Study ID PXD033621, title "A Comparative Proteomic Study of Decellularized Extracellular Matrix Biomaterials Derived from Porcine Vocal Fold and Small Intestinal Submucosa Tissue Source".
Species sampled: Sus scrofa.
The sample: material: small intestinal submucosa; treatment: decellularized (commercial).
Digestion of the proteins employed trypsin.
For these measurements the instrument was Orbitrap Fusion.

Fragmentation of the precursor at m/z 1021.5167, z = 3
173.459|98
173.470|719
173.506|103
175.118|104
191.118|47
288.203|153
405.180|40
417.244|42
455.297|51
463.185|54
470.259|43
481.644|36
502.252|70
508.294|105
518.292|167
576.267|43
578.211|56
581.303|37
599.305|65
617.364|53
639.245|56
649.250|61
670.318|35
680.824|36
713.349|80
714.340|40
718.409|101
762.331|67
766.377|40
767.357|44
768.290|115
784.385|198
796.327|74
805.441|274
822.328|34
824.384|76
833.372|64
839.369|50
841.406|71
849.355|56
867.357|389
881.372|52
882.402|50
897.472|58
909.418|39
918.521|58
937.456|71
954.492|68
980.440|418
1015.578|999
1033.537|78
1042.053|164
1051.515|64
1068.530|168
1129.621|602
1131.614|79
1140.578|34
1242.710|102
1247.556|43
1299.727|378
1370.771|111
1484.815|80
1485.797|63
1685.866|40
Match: AFADAM(diox)EVIPSTLAENAGLNPISTVTELR
Confidence: probable, 90%
Monoisotopic mass: 3061.5278 Da
Explained intensity: 62%
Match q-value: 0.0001
Protein: T-complex protein 1 subunit delta (CCT4, A0A8D0KG77)
Position in protein: 453-481
Organism: Sus scrofa
Residues the ladder does not order: A1-D4, A5-M6, P10-E15
Annotated peaks:
173.459|98 = none
173.470|719 = none
173.506|103 = none
175.118|104 = y1
191.118|47 = a2
288.203|153 = y2
405.180|40 = b4
417.244|42 = y3
455.297|51 = none
463.185|54 = AM(diox)EV internal
470.259|43 = PSTLA internal
481.644|36 = none
502.252|70 = none
508.294|105 = y9++
518.292|167 = y4
576.267|43 = none
578.211|56 = none
581.303|37 = none
599.305|65 = PSTLAE internal
617.364|53 = y5
639.245|56 = b6
649.250|61 = none
670.318|35 = none
680.824|36 = none
713.349|80 = none
714.340|40 = none
718.409|101 = y6
762.331|67 = none
766.377|40 = none
767.357|44 = none
768.290|115 = b7
784.385|198 = none
796.327|74 = none
805.441|274 = y7
822.328|34 = none
824.384|76 = none
833.372|64 = none
839.369|50 = none
841.406|71 = none
849.355|56 = b8-H2O
867.357|389 = b8
881.372|52 = none
882.402|50 = none
897.472|58 = none
909.418|39 = none
918.521|58 = y8
937.456|71 = none
954.492|68 = none
980.440|418 = b9
1015.578|999 = y9
1033.537|78 = y20-NH3++
1042.053|164 = y20++
1051.515|64 = none
1068.530|168 = none
1129.621|602 = y10
1131.614|79 = none
1140.578|34 = none
1242.710|102 = y11
1247.556|43 = b12-H2O
1299.727|378 = y12
1370.771|111 = y13
1484.815|80 = y14
1485.797|63 = none
1685.866|40 = none